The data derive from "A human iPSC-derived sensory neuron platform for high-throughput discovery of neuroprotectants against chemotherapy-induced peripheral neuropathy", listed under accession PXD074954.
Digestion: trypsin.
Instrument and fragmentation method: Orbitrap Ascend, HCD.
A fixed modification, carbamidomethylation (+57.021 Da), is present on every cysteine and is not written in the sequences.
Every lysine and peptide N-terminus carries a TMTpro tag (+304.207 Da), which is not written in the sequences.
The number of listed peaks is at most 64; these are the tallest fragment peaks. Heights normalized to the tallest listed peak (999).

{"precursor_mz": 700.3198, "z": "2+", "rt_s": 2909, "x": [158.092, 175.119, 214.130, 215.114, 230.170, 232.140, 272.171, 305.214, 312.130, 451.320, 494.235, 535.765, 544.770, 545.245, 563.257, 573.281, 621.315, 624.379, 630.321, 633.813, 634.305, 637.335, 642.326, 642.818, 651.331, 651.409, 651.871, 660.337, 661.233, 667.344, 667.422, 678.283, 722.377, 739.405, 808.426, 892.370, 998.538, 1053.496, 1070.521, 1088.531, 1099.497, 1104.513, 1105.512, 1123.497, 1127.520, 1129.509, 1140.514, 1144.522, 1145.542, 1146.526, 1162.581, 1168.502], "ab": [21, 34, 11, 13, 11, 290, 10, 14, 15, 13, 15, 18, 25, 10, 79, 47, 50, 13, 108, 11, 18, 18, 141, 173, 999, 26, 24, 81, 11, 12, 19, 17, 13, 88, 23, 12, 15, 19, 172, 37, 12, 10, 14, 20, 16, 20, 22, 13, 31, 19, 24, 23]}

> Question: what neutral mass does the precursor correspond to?
Neutral mass = 2 × (m/z − 1.00728) = 1398.625 Da.

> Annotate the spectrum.
175.119	y1 +R
232.140	y2 +G
494.235	y4 +FD
661.233	y5 +S[Phospho]
624.379	b2 +YR
739.405	b3 +D
1168.502	b6 +S[Phospho]FD
158.092	y1-NH3
214.130	y2-H2O
215.114	y2-NH3
563.257	y5-H3PO4
678.283	y6-H3PO4
722.377	b3-NH3
808.426	b4-H3PO4
1070.521	b6-H3PO4
535.765	b6-H3PO4++
651.331	p-H3PO4++
305.214	cleaved tag

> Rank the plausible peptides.
YRDS[Phospho]FDGR
Confidence in the match: confident, 99%
Next best: n/a

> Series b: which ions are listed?
b2, b3 and b6.